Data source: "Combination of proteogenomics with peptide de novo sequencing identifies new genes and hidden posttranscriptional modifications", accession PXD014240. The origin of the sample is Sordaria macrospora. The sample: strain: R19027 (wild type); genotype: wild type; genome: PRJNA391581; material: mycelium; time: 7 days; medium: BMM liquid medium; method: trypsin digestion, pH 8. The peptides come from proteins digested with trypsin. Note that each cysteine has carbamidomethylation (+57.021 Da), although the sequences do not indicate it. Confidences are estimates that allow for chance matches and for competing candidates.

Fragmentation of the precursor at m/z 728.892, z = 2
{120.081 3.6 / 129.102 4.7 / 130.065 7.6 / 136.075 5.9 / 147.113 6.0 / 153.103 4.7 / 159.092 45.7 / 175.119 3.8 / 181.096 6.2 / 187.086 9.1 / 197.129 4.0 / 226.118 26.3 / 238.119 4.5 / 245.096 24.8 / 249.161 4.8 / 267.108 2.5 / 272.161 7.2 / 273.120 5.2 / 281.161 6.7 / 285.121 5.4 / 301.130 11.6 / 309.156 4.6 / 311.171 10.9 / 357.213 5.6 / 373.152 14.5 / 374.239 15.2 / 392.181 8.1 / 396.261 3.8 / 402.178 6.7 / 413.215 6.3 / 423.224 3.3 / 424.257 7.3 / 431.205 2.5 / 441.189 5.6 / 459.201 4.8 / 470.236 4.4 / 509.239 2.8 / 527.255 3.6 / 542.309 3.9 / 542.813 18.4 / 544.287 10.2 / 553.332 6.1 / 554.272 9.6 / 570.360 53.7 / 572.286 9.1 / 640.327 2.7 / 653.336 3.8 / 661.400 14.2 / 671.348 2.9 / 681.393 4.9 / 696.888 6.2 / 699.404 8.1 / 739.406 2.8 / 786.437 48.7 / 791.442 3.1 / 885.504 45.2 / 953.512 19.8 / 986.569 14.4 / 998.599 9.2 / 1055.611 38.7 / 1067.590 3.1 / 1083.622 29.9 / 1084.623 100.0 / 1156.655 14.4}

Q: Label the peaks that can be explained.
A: 570.360 [y5], 786.437 [y7], 159.092 [immonium W], 885.504 [y8], 1055.611 [y10], 374.239 [y3], 1156.655 [y11], 301.130 [b3], 311.171 [int PVN], 544.287 [a6], 554.272 [b6-H2O], 998.599 [y9], 572.286 [b6], 699.404 [y6], 424.257 [int PVNI], 272.161 [int TGL], 402.178 [b4], 553.332 [y5-NH3], 147.113 [y1], 441.189 [b5-H2O], 357.213 [y3-NH3], 681.393 [y6-H2O], 459.201 [b5], 129.102 [y1-H2O], 197.129 [int PV], 653.336 [b7-H2O], 671.348 [b7], 431.205 [a5]

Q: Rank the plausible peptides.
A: GGWTGLVSEPVNIK
Estimated confidence: confident, 99%

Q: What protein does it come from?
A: Nap family protein (SMACR_02618, A0A8S9A0E1), residues 130 to 143.

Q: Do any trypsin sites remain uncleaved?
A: Zero missed sites.